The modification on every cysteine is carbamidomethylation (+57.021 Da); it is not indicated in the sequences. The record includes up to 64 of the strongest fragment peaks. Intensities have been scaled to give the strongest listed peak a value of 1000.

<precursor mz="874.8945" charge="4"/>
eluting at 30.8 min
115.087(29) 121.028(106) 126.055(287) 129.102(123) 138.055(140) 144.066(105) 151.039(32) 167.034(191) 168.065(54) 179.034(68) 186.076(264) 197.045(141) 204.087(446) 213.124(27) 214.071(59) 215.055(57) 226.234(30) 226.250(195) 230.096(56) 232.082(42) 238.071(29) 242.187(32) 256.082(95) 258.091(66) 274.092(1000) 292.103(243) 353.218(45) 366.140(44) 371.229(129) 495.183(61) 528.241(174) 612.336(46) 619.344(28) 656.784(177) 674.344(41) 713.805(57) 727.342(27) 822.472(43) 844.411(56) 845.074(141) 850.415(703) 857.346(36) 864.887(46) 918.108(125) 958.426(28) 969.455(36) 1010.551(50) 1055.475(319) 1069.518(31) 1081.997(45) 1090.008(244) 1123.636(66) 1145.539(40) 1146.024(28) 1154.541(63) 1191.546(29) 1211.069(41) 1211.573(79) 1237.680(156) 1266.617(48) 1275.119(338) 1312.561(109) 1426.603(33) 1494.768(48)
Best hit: KLEPSGPISTINPCPPCKECHK + O-linked sugar of composition HexNAc1Hex1NeuAc2 (+947.323 Da) (site open) (probable, 90%)
Marked peaks: 129.102 -> y1-H2O+ | 138.055 -> HexNAc fragment | 144.066 -> HexNAc fragment | 168.065 -> HexNAc-2H2O | 186.076 -> HexNAc-H2O | 204.087 -> HexNAc | 230.096 -> internal PC-CO | 242.187 -> b2+ | 258.091 -> internal PC | 274.092 -> NeuAc-H2O | 292.103 -> NeuAc | 353.218 -> b3-H2O+ | 366.140 -> HexHexNAc | 371.229 -> b3+ | 528.241 -> y8++ | 612.336 -> b6+ | 619.344 -> b12++ | 656.784 -> y10++ | 713.805 -> y11++ | 822.472 -> b8+ | 850.415 -> Y0+++ | 918.108 -> Y1+++ | 958.426 -> y7+ | 969.455 -> y16++ | 1010.551 -> b10+ | 1055.475 -> y8+ | 1090.008 -> y19++ | 1123.636 -> b11+ | 1146.024 -> y20-NH3++ | 1154.541 -> y20++ | 1211.069 -> y21++ | 1211.573 -> y21++ M+1 | 1237.680 -> b12+ | 1275.119 -> Y0++ | 1312.561 -> y10+ | 1426.603 -> y11+ | 1494.768 -> b14+

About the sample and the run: Origin (species): Homo sapiens. Conditions of this sample: material: spinal cord. Digest: trypsin. Acquisition details: instrument Orbitrap Exploris 480, fragmentation HCD.